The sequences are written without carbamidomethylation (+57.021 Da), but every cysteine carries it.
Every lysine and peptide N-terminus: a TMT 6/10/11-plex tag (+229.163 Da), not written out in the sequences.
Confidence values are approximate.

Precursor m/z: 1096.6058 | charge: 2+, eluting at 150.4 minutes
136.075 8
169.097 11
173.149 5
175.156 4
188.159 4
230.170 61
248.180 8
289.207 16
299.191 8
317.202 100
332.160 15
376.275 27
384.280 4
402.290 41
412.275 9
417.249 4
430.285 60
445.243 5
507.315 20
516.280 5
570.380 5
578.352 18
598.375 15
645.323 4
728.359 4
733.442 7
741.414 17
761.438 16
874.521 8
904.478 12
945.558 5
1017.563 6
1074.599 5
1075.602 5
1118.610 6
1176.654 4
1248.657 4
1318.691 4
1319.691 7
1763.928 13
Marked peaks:
ion	m/z
imm(Y)	136.075
int(PA)	169.097
intact tag	230.170
a1	289.207
b1	317.202
int(PAY)	332.160
y1	376.275
a2	402.290
b2-18	412.275
b2	430.285
int(IPAY)	445.243
y2	507.315
int(PAYLA)	516.280
a4	570.380
y3	578.352
b4	598.375
int(PAYLAE)	645.323
a5	733.442
y4	741.414
b5	761.438
b6	874.521
y5	904.478
b7	945.558
y6	1017.563
b8	1074.599
b8 13C	1075.602
y7	1118.610
y9	1318.691
y9 13C	1319.691
Match: SIPAYLAETLYYAMK, 99%
Modified residues: only the fixed ones
Precursor error: -1.6 ppm
Share of listed intensity explained: 89%
Cleavages seen: 13 of 14
Source protein: Annexin A5 (Anxa5, P48036)
Taxon: Mus musculus
Precursor neutral mass: 2191.197 Da
Residues whose order the peaks leave open: P3-A4

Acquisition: Material from Mus musculus was analysed. The proteins were cleaved with trypsin. Precursors were fragmented using HCD; instrument: Q Exactive.